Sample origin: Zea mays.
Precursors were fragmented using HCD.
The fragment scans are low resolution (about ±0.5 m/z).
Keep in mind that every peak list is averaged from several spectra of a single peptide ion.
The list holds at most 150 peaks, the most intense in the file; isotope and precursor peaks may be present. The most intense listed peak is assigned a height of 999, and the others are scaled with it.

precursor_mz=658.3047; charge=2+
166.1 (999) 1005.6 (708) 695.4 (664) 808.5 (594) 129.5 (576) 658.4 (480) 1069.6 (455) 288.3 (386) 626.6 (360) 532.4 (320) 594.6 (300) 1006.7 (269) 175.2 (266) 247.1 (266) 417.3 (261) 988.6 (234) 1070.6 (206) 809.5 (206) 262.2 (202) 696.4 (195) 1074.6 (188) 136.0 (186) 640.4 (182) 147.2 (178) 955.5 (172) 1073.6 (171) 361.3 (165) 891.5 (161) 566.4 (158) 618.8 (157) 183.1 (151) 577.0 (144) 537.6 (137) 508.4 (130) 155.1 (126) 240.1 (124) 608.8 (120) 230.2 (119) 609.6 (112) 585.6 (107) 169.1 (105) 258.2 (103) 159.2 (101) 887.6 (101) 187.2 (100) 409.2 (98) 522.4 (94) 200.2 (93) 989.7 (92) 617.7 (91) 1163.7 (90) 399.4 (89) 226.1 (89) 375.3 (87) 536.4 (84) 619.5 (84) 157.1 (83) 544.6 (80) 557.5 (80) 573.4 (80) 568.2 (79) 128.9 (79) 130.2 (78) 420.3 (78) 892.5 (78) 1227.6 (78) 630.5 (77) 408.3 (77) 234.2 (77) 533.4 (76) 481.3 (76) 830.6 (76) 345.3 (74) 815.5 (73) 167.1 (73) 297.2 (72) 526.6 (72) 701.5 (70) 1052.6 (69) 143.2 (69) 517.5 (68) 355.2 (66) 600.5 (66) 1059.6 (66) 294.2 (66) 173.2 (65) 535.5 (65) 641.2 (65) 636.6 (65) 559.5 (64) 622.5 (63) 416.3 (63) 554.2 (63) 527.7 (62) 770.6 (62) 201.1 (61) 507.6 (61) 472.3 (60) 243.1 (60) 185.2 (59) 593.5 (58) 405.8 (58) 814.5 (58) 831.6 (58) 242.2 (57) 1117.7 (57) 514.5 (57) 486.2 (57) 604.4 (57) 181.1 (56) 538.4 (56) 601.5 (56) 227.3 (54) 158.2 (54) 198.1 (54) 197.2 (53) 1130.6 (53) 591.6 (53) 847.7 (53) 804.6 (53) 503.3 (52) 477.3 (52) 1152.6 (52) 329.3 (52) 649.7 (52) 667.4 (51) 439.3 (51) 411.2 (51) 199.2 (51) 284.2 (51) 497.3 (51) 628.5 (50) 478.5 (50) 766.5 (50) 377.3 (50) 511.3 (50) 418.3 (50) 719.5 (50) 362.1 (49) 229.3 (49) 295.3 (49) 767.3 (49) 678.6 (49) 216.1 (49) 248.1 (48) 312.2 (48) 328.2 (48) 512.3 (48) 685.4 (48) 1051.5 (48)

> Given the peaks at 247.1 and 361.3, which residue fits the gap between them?
The spacing of 114.2 matches asparagine (N), whose residue mass is 114.0.

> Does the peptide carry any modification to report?
Yes, this peptide has oxidation on M2 and oxidation on M4.

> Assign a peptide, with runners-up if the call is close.
VM(+15.99)NM(+15.99)LYDELR
Est. probability: 0.99

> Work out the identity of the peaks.
y1	175.2
y2	288.3
y3	417.3
y4	532.4
y5	695.4
y6	808.5
y7	955.5
y8	1069.6
y9 2+	608.8
b2	247.1
b3	361.3
b4	508.4
y1-H2O	157.1
y8-H2O	1051.5
b2-H2O	229.3
b5-NH3	604.4
immonium Y	136.0
b3 13C	362.1
y3 13C	418.3
y4 13C	533.4
y5 13C	696.4
y6 13C	809.5
y8 13C	1070.6

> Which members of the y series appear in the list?
y1, y2, y3, y4, y5, y6, y7, y8 and y9.

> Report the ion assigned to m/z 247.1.
m/z 247.1 is due to b2, that is, the first 2 residues (VM), charge 1+.

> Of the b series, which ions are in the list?
b2, b3 and b4.